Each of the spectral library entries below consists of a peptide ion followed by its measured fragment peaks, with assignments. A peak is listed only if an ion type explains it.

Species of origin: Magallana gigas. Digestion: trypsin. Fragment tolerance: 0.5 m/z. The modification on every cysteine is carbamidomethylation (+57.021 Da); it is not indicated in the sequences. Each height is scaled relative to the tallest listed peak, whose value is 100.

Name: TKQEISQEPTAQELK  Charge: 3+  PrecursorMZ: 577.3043
260.24; 7 <y2>
345.26; 7 <y6^2>
393.88; 100 <y7^2>
408.36; 10 <b7^2>
472.82; 78 <b8^2>
487.28; 8 <b4>
517.35; 8 <y4>
522.30; 7 <y9^2>
556.93; 34 <y10-H2O^2>
565.64; 66 <y10^2>
588.30; 8 <y5>
600.29; 30 <b5>
601.19; 14 <b5+i>
622.45; 11 <y11^2>
687.44; 16 <b6>
689.42; 8 <y6>
751.05; 23 <y13^2>
786.43; 90 <y7>
787.45; 23 <y7+i>
815.39; 11 <b7>
915.46; 11 <y8>
944.39; 36 <b8>
945.41; 14 <b8+i>
Match probability: 99%

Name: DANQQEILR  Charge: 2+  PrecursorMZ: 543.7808
175.12; 8 <y1>
288.28; 23 <y2>
393.92; 5 <y6^2>
401.36; 16 <y3>
412.19; 4 <b4-NH3>
429.18; 10 <b4>
450.88; 67 <y7^2>
530.33; 24 <y4>
535.03; 100 <parent-H2O^2>
557.31; 7 <b5>
658.39; 31 <y5>
659.37; 9 <y5+i>
669.22; 4 <b6-NH3>
686.35; 9 <b6>
782.33; 6 <b7-NH3>
786.46; 16 <y6>
787.49; 4 <y6+i>
799.41; 11 <b7>
894.49; 5 <b8-H2O>
895.42; 9 <b8-NH3>
900.46; 8 <y7>
912.41; 12 <b8>
913.49; 6 <b8+i>
Match probability: 99%

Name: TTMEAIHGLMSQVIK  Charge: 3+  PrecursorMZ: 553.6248
203.10; 4 <b2>
599.02; 4 <y11^2>
663.57; 16 <y12^2>
705.43; 3 <y6>
729.08; 100 <y13^2>
779.57; 6 <y14^2>
784.58; 3 <b7>
Match probability: 99%